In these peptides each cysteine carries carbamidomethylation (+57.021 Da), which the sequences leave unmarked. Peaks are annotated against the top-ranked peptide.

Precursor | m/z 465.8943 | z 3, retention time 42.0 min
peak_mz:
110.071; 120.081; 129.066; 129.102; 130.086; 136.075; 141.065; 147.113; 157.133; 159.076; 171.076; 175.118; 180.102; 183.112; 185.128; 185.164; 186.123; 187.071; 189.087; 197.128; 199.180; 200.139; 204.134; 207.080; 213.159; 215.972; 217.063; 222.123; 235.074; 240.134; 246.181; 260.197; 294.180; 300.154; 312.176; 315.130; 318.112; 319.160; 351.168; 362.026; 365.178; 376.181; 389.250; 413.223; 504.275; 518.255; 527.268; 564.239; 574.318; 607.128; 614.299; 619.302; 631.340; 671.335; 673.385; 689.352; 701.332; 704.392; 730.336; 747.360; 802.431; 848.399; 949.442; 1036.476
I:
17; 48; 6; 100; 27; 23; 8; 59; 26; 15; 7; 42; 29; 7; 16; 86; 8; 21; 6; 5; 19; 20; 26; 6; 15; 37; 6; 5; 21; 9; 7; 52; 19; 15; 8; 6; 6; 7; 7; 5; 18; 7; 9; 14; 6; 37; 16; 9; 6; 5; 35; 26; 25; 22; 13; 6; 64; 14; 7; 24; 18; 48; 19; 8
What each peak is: 110.071 -> Imm-H, 120.081 -> Imm-F, 175.118 -> y1, 185.164 -> a2, 213.159 -> b2, 312.176 -> y2, 351.168 -> y6^2, 413.223 -> y3, 527.268 -> y4, 614.299 -> y5, 631.340 -> b6-CH4SO, 701.332 -> y6, 848.399 -> y7, 949.442 -> y8, 1036.476 -> y9
Top candidate: VLM[Oxidation]STFSSNTHR 0.55; or VIM[Oxidation]STFSSNTHR 0.45
Leucine and isoleucine cannot be told apart here.
Measured neutral mass: 1394.661 Da

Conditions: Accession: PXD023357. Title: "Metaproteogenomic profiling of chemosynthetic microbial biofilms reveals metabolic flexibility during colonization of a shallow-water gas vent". Sample details: organism: microbial mat metagenome (Epsilon- and Gammaproteobacteria); material: filamentous microbial biofilm; setting: shallow-water marine gas vent, about 3 m depth; extract: total protein, Laemmli buffer and urea, in-gel trypsin digest; method: label-free nanoLC-MS/MS, C18, Q Exactive HF, data-dependent acquisition. Digestion enzyme: trypsin.